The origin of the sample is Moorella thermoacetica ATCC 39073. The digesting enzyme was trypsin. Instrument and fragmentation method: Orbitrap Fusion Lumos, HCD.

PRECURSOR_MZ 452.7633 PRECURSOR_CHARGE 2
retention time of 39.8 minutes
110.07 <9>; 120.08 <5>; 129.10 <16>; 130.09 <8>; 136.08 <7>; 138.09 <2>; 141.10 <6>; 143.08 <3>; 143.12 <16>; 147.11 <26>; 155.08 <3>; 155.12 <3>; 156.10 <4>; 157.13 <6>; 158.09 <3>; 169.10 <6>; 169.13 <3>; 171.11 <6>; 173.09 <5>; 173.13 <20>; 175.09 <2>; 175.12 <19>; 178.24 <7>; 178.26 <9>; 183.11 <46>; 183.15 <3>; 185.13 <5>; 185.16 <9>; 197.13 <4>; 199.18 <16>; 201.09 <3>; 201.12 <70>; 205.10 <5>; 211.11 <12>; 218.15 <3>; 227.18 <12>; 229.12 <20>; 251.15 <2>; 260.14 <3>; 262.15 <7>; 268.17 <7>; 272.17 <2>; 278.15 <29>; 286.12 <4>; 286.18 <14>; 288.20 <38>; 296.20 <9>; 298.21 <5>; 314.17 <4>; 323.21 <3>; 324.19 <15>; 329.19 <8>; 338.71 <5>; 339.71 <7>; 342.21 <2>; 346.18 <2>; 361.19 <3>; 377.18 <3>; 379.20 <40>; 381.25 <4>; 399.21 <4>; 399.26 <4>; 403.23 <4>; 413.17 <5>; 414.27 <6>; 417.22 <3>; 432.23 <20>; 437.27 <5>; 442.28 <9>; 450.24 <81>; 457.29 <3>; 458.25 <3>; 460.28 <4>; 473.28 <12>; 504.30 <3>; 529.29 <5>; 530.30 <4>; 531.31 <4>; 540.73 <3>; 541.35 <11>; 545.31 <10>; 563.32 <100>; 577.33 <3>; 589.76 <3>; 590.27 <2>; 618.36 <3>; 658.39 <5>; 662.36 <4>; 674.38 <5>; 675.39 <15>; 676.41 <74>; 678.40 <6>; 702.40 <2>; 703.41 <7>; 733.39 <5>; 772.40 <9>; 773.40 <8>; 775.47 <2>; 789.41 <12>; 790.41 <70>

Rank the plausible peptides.
EVILATMK
Confidence: confident, 99%

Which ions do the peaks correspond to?
563.32 [y5], 450.24 [y4], 676.41 [y6], 201.12 [a2], 379.20 [y3], 278.15 [y2], 147.11 [y1], 229.12 [b2], 432.23 [y4-H2O], 129.10 [y1-H2O], 199.18 [IL-CO internal], 324.19 [b3-H2O], 286.18 [LAT internal], 227.18 [IL internal], 211.11 [b2-H2O], 545.31 [y5-H2O], 130.09 [y1-NH3], 268.17 [LAT-H2O internal], 157.13 [LA-CO internal], 173.09 [AT internal], 185.13 [LA internal], 658.39 [y6-H2O], 338.71 [y6++], 298.21 [ILA internal], 437.27 [b4-H2O], 399.26 [ILAT internal], 260.14 [y2-H2O], 417.22 [LATM internal], 155.08 [AT-H2O internal], 361.19 [y3-H2O], 775.47 [y7], 342.21 [b3]

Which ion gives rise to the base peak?
At m/z 563.32 the ion is y5, which denotes the last 5 residues (LATMK), charge 1+.